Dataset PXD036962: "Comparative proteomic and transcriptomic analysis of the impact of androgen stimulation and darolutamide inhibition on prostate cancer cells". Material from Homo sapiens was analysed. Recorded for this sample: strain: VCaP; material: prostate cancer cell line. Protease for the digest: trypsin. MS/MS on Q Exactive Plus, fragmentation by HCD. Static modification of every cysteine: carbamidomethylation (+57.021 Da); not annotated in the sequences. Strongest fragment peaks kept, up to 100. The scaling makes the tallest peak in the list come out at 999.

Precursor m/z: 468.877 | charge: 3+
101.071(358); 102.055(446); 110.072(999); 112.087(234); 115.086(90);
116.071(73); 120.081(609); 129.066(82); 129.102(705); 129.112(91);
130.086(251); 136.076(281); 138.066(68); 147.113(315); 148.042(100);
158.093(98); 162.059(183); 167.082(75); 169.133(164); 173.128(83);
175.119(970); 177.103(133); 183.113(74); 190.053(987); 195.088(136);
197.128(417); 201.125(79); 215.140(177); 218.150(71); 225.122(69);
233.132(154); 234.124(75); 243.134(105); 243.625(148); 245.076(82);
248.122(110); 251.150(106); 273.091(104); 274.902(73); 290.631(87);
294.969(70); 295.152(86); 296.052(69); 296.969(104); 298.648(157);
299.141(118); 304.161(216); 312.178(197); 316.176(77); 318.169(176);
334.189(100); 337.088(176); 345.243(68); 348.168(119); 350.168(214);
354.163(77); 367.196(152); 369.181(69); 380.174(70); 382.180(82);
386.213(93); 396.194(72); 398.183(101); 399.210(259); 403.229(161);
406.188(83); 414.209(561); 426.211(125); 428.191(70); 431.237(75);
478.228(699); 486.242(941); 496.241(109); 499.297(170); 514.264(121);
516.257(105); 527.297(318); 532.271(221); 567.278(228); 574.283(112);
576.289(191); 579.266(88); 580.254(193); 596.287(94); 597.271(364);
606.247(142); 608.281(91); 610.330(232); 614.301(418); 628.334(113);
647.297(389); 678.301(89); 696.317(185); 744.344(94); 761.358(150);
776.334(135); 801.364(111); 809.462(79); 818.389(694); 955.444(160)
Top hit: (ac)-M(ox)M(ox)IHGFQSSHR (firm, 99%)
Chemical formula: C58H89N19O18S2; Backbone bonds with an ion: 9 of 10; Protein match: TIP41-like protein (TIPRL, O75663); Protein positions: 1-11; Measured neutral mass: 1403.609 Da; Order not shown by the fragments: G5-F6
Peaks accounted for:
110.072  immonium H
190.053  b1
175.119  y1
486.242  y4
478.228  y8 2+
818.389  y7
120.081  immonium F
614.301  y5
597.271  y5-NH3
101.071  immonium Q
399.210  y3
112.087  immonium R-NH3
312.178  y2
580.254  b5-CH4SO
576.289  y10-CH4SO 2+
162.059  a1
337.088  b2
955.444  y8
298.648  y5-H2O 2+
243.625  y4 2+
195.088  internal HG
299.141  y5-NH3 2+
801.364  y7-NH3
251.150  internal IH
273.091  b2-CH4SO
398.183  internal M(ox)IH
158.093  y1-NH3
744.344  y6-NH3
596.287  y5-H2O
608.281  y10 2+
295.152  y2-NH3
382.180  y3-NH3
Likely also present: RAGELTEDEVER, charge 3, m/z 468.56; its peaks: y2 304.161, y3 403.229, b4 414.209, b5 527.297, y4 532.271, y5 647.297